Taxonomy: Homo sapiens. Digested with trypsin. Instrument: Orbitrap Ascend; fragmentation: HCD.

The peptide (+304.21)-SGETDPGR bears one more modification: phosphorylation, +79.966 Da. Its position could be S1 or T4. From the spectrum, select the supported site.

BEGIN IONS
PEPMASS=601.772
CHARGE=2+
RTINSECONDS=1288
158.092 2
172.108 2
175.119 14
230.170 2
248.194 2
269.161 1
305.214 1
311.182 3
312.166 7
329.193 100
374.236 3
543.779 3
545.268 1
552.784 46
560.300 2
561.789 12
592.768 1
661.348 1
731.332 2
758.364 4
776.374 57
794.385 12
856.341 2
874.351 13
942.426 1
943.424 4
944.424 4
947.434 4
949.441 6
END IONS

The modification resides on S1; written in full, (+304.21)-S(+79.97)GETDPGR. y5 at 545.268 and y7 at 731.332 will fit S1 but will not fit T4.

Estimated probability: 99%
Peak identities: y1 = 175.119 | y3 = 329.193 | y5 = 545.268 | y7 = 731.332 | b5 = 874.351 | y1-NH3 = 158.092 | y3-H2O = 311.182 | y3-NH3 = 312.166 | b3-H3PO4 = 560.300 | b4-H3PO4 = 661.348 | b5-H3PO4 = 776.374 | b5-H2O = 856.341 | p-H3PO4^2+ = 552.784 | p-H2O^2+ = 592.768 | intact tag = 305.214